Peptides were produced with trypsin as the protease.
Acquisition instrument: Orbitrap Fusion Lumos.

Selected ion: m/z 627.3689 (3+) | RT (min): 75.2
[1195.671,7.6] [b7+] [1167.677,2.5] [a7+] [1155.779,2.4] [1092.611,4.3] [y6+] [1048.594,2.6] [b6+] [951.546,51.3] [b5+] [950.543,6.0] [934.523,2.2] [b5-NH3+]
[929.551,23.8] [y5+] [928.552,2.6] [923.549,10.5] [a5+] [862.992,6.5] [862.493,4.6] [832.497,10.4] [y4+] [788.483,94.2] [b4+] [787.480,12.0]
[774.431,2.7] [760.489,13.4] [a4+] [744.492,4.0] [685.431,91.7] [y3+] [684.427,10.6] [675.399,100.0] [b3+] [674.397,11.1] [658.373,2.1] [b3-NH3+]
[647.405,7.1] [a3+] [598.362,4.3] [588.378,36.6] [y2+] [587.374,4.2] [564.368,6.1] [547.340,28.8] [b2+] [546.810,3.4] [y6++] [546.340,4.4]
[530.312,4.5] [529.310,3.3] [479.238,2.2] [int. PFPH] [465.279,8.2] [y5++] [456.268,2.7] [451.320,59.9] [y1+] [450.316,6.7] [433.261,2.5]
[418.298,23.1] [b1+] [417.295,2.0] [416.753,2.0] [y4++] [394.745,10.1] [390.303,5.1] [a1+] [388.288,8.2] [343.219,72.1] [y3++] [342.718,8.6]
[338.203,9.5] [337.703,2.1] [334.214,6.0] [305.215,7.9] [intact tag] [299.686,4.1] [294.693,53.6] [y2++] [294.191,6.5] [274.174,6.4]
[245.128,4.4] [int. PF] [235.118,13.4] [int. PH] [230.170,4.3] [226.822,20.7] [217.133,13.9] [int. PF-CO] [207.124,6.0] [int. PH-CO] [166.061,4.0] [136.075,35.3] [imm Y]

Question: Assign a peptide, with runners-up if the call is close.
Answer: [+304.2071]-IEQLYPFPHK[+304.2071]
Reliability: 99%

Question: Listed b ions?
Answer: b1, b2, b3, b4, b5, b6 and b7.

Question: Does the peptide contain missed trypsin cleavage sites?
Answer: Zero missed sites.

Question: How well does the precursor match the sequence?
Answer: Calculated m/z 627.3690 implies an error of -0.2 ppm.

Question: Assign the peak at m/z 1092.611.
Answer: The peak at m/z 1092.611 comes from y6+, that is, the last 6 residues (YPFPHK), charge 1+.